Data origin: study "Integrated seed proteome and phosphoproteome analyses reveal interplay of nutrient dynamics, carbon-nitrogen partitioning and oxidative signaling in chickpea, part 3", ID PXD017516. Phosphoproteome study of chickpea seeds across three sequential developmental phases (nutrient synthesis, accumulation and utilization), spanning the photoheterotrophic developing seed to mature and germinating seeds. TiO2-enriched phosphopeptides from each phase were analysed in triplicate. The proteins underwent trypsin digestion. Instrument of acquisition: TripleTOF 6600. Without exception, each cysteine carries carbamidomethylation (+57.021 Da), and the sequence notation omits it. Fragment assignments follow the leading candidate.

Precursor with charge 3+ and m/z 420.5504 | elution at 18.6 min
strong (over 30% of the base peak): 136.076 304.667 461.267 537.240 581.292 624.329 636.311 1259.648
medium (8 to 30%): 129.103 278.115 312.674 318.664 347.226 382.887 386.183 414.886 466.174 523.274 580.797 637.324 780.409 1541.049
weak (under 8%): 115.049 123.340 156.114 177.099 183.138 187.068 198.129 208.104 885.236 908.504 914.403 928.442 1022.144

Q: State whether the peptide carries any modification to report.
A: Modifications to report: none.

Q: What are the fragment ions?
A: 347.226 is y3 +LSK; 461.267 is y4 +N; 624.329 is y5 +Y; 312.674 is y5²⁺; 523.274 is y9²⁺; 580.797 is y10²⁺ +D; 537.240 is b5; 636.311 is b6 +V; 318.664 is b6²⁺; 129.103 is y1-H2O; 278.115 is internal-YN; 136.076 is imm Y

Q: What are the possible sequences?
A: VDHQGVYNLSK
Confidence in the match: confident

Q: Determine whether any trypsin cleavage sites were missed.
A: No missed sites.

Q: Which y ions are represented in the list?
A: y3, y4, y5, y9 and y10.

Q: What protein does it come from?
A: Uncharacterized protein LOC101509457 (LOC101509457, A0A1S2XG98), residues 97 to 107.